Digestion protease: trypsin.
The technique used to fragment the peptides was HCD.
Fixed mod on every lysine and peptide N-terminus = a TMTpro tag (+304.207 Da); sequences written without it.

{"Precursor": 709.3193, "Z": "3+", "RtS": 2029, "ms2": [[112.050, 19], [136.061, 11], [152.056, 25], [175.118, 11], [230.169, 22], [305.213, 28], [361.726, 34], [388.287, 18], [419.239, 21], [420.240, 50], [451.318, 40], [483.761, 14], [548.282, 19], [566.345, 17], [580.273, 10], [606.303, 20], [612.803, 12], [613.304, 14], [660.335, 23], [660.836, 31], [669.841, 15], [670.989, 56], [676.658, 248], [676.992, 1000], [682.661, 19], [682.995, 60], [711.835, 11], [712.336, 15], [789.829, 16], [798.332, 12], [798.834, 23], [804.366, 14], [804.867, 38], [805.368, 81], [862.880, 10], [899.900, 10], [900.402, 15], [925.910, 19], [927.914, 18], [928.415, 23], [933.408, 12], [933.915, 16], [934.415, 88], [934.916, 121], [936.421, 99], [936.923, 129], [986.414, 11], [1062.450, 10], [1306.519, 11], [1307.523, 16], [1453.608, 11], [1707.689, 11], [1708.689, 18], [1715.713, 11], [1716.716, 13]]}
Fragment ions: 451.32 y1, 566.35 y2, 361.73 y3++, 419.24 y4++, 483.76 y5++, 548.28 y6++, 612.80 y7++, 420.24 b1, 606.30 b3, 711.84 y9-H3PO4++, 804.87 y11-H3PO4++, 804.37 b5-H3PO4, 933.41 b6-H3PO4, 1062.45 b7-H3PO4, 1306.52 b9-H3PO4, 676.66 prec-H3PO4+++, 305.21 tag ion, 613.30 y7++ 13C, 712.34 y9-H3PO4++ 13C, 1307.52 b9-H3PO4 13C
Rank 1: DGEES(ph)EEEDRDK - confident, 99%
Modifications: phosphorylation on S5
Elemental formula: C70[13C]14H135N18[15N]4O39P
Calculated mass: 2124.9345 Da
Share of listed intensity explained: 24%
Bond coverage: 9 of 11
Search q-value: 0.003
Termini: one end was not made by the enzyme
Order taken from the database: G2-E3, E4-S5